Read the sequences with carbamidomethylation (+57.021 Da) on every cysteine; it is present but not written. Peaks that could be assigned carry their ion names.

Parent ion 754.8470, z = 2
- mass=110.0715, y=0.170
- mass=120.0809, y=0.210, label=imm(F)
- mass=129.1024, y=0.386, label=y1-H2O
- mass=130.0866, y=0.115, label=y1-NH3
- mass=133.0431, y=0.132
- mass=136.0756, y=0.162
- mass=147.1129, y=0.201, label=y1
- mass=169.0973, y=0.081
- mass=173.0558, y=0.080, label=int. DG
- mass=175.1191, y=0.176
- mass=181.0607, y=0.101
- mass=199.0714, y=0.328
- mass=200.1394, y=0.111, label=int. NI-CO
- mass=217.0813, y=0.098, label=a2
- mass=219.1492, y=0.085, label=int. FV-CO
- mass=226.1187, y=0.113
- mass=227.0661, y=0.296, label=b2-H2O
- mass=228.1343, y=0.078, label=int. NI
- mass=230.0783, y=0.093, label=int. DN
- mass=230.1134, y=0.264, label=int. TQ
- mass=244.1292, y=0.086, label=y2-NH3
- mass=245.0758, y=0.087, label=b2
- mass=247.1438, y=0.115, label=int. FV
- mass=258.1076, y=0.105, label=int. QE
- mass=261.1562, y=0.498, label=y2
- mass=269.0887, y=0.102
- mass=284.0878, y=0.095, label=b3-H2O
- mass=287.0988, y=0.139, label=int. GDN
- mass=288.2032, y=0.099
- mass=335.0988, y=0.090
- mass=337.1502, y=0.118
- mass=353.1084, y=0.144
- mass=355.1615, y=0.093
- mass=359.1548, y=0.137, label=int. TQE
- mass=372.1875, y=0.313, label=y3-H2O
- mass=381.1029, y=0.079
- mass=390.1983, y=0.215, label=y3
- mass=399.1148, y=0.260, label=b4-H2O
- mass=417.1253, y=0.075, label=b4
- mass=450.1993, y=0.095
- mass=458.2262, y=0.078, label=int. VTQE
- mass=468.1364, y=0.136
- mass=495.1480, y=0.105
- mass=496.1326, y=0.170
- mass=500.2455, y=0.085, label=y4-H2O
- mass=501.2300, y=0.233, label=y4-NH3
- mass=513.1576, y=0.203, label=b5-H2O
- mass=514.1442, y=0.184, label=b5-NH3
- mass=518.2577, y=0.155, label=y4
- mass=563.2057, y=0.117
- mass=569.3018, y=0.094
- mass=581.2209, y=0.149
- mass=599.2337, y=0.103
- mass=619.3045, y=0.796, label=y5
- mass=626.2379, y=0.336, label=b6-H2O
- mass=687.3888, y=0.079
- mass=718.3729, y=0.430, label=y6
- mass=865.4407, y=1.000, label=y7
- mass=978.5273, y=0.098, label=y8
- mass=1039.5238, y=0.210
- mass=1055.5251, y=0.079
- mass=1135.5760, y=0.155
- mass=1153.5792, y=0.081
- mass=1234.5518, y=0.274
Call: EDGDNIFVTQENK
Conf.: almost certain
Modified residues: none
Monoisotopic mass: 1507.6791 Da
Precursor mass error: +0.3 ppm
Backbone bonds with an ion: 10 of 12
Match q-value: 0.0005
Measured neutral mass: 1507.679 Da
Order not shown by the fragments: E1-D2, G3-D4

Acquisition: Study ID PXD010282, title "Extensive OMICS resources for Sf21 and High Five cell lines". Species in the dataset: Spodoptera frugiperda and Trichoplusia ni. Experimental condition: strain: Sf21; material: cells; extract: tryptic peptides, high pH reversed-phase prefractionated; method: MaxQuant Andromeda peak list, HCD FTMS. Digestion was done with trypsin. Charge deconvolution was applied to those fragments whose charge was readable.